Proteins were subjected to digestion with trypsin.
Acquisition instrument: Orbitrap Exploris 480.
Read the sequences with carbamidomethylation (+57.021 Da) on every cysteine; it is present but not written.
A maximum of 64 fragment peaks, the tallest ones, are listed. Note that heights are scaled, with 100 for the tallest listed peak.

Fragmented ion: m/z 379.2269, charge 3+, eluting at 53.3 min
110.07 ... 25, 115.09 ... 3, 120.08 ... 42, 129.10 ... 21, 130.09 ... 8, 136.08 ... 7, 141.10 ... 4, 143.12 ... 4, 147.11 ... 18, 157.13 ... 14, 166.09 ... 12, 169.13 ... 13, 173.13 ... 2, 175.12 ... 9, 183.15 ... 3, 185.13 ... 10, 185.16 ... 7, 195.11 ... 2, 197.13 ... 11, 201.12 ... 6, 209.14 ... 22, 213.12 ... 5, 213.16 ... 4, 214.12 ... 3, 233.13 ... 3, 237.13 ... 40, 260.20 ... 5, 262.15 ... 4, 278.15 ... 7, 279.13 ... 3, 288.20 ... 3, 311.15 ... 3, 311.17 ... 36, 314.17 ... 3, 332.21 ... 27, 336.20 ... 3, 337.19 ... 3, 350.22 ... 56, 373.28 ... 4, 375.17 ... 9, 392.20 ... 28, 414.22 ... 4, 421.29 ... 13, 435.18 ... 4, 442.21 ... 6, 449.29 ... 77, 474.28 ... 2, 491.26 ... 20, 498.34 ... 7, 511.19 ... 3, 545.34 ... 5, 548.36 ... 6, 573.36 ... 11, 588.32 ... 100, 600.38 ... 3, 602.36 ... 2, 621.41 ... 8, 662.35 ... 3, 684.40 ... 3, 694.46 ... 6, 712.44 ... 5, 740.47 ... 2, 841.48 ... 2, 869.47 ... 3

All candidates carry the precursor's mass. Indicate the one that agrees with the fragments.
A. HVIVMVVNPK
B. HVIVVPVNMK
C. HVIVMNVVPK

B

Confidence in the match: almost certain
What each peak is: 147.11 -> y1; 278.15 -> y2; 392.20 -> y3; 491.26 -> y4; 588.32 -> y5; 237.13 -> b2; 350.22 -> b3; 449.29 -> b4; 548.36 -> b5; 129.10 -> y1-H2O; 130.09 -> y1-NH3; 375.17 -> y3-NH3; 332.21 -> b3-H2O; 209.14 -> a2; 421.29 -> a4; 169.13 -> internal-VP-CO; 185.16 -> internal-VI-CO; 197.13 -> internal-VP; 213.16 -> internal-VI; 214.12 -> internal-VN; 311.17 -> internal-PVN; 442.21 -> internal-PVNM; 110.07 -> imm. H